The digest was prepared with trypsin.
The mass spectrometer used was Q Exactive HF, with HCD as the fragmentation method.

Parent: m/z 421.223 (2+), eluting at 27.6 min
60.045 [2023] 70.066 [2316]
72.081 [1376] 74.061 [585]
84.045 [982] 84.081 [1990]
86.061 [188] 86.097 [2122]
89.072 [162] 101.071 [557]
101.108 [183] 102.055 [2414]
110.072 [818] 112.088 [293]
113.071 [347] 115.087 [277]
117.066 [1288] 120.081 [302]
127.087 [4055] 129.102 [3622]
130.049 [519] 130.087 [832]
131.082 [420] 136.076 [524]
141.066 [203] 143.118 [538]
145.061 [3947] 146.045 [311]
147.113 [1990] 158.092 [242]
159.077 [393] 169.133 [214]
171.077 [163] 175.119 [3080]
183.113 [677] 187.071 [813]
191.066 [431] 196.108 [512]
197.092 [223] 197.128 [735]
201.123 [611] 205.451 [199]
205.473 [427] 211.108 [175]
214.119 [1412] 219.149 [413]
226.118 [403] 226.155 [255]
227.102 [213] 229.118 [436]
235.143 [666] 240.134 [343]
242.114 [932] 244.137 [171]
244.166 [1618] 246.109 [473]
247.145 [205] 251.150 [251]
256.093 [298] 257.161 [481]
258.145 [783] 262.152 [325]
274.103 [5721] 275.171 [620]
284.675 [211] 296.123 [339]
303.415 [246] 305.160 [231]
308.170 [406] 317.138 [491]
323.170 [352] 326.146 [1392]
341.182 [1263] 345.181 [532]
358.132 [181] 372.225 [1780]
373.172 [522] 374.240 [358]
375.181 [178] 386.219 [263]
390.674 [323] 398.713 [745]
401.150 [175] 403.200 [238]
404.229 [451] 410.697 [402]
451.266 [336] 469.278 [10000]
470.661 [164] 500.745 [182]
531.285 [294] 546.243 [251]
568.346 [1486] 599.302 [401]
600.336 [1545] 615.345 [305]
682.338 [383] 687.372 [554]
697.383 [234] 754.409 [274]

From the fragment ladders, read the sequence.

The precursor's neutral mass is 840.431 Da, given m/z 421.223 and charge 2+.

From the C-terminus, the y series, with water plus one proton (19.018) as its origin:
y1 147.113: +128.095 = K
y2 275.171: +128.058 = Q
y3 372.225: +97.054 = P
y4 469.278: +97.053 = P
y5 568.346: +99.068 = V
y6 697.383: +129.037 = E
y7 754.409: +57.026 = G
Last y ion to MH+: 87.03 = S

b ladder, starting at 1.007 for a proton, read from the N-terminus:
b2 145.061: +144.054 = a gap that fits G + S (order open)
b3 274.103: +129.042 = E
b4 373.172: +99.069 = V

The spectrum is assigned to SGEVPPQK, calculated mass 840.434 Da.

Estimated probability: 99%
What each peak is:
469.278: y4
274.103: b3
145.061: b2
129.102: y1-H2O
102.055: Imm-E
70.066: Imm-P
60.045: a1
84.081: Imm-K-NH3
147.113: y1
372.225: y3
568.346: y5
72.081: Imm-V
117.066: a2
84.045: Imm-E-H2O
130.087: y1-NH3
187.071: internal GE
258.145: y2-NH3
197.128: internal VP
235.143: y4^2
275.171: y2
201.123: internal EV-CO
101.071: Imm-Q
373.172: b4
257.161: y2-H2O
246.109: a3
229.118: internal EV
226.118: internal PQ
159.077: internal GE-CO
323.170: internal PPQ
451.266: y4-H2O
256.093: b3-H2O
754.409: y7
697.383: y6
169.133: internal VP-CO
284.675: y5^2
101.108: Imm-K
211.108: internal EV-H2O